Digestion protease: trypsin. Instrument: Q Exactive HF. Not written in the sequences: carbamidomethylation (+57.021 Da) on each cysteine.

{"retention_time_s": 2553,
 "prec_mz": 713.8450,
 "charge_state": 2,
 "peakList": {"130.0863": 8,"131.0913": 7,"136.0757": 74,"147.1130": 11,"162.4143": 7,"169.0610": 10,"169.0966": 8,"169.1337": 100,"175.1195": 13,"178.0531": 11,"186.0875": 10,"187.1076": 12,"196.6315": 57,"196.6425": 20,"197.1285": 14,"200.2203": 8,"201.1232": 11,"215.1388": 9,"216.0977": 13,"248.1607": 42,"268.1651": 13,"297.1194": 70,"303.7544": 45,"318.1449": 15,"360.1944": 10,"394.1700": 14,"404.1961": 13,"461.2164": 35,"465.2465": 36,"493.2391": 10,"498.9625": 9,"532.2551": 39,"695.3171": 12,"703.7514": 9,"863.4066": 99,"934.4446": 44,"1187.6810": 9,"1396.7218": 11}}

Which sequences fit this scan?
- (pyro)-QGQPVAPAYAGPCK [confident, 99%]

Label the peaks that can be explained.
y1-NH3+	130.0863
immonium Y	136.0757
y1+	147.1130
b2+	169.0610
internal AP	169.0966
internal PV-CO	169.1337
internal GQ	186.0875
internal PV	197.1285
internal PVA	268.1651
b3+	297.1194
b4+	394.1700
y3+	404.1961
y4+	461.2164
a5+	465.2465
b5+	493.2391
y5+	532.2551
y6+	695.3171
y8+	863.4066
y9+	934.4446